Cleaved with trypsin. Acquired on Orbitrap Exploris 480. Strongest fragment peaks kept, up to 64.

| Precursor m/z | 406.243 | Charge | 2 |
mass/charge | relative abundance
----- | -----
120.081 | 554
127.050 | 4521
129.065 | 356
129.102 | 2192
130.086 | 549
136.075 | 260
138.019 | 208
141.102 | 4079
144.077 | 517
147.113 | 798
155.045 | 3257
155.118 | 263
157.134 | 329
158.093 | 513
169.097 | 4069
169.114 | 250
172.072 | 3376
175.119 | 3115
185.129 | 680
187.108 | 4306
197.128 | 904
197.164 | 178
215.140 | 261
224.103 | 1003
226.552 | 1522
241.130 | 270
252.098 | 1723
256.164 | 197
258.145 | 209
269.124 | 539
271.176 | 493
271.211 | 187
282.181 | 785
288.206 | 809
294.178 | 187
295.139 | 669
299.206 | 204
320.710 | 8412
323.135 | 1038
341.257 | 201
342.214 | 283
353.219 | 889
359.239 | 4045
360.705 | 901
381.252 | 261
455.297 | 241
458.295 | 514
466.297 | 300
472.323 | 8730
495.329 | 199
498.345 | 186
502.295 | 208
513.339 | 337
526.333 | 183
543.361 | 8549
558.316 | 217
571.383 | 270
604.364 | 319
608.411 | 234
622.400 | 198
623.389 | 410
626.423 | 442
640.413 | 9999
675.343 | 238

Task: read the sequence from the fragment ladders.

Converting the precursor at m/z 406.243 (2+) to neutral mass gives 810.471 Da.

y series | from C-terminus | start H2O + H+ (19.018):
y1 175.119: +156.101 = R
y2 288.206: +113.087 = L/I
y3 359.239: +71.033 = A
y4 472.323: +113.084 = L/I
y5 543.361: +71.038 = A
y6 640.413: +97.052 = P
MH+ minus the last y ion: 171.07 = possibly G + N (order not shown)

b ladder from the N-terminus, baseline proton = 1.007:
b2 172.072: +171.065 = possibly G + N (order not shown)
b3 269.124: +97.052 = P

Combined: {171.065}PALALR. These steps give only the mass of each gap. Any L could be I.

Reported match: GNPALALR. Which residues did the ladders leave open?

- GN: calculated 171.064, observed 171.065
The peptide's calculated mass is 810.471 Da.

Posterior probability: 99%
Annotated peaks: y1 at 175.119, y2 at 288.206, y3 at 359.239, y4 at 472.323, y5 at 543.361, y6 at 640.413, y6++ at 320.710, b2 at 172.072, b3 at 269.124, y1-NH3 at 158.093, y2-NH3 at 271.176, y3-NH3 at 342.214, y4-NH3 at 455.297, y5-NH3 at 526.333, y6-NH3 at 623.389, b2-NH3 at 155.045, b3-NH3 at 252.098, b4-NH3 at 323.135, a2 at 144.077, a3 at 241.130, internal PA-CO at 141.102, internal AL-CO at 157.134, internal PA at 169.097, internal AL at 185.129, internal ALA at 256.164, internal PAL at 282.181, internal PALA at 353.219